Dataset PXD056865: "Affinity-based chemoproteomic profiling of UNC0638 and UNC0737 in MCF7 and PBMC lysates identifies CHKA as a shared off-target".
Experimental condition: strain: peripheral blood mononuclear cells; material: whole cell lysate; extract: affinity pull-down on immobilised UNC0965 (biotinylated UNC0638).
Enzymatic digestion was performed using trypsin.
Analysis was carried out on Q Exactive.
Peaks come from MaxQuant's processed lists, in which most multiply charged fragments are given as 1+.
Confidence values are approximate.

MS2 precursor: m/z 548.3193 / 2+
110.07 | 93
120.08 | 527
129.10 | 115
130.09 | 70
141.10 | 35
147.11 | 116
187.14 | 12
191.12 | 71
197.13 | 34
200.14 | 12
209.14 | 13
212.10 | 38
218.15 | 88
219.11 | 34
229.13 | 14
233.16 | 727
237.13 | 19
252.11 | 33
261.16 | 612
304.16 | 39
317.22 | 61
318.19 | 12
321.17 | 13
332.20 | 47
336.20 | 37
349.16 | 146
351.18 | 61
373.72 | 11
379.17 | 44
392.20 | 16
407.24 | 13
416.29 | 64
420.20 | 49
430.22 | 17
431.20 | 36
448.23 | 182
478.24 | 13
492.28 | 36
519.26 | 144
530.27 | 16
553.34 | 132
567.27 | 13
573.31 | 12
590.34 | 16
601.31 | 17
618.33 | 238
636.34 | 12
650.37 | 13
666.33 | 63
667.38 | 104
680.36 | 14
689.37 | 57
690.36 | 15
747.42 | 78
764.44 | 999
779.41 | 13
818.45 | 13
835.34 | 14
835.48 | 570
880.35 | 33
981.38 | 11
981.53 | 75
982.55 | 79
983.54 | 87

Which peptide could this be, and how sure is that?
IFAPNHVVAK
Match probability: 99%

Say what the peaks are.
147.11 y1
218.15 y2
317.22 y3
416.29 y4
553.34 y5
667.38 y6
764.44 y7
835.48 y8
982.55 y9
261.16 b2
332.20 b3
680.36 b6
779.41 b7
129.10 y1-H2O
130.09 y1-NH3
200.14 y2-H2O
650.37 y6-NH3
747.42 y7-NH3
818.45 y8-NH3
233.16 a2
191.12 FA-CO internal
209.14 HV-CO internal
212.10 PN internal
219.11 FA internal
237.13 HV internal
252.11 NH internal
336.20 HVV internal
349.16 PNH internal
351.18 NHV internal
407.24 HVVA internal
420.20 APNH internal
448.23 PNHV internal
618.33 PNHVVA internal
110.07 imm. H
120.08 imm. F

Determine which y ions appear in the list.
y1, y2, y3, y4, y5, y6, y7, y8 and y9.

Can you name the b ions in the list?
b2, b3, b6 and b7.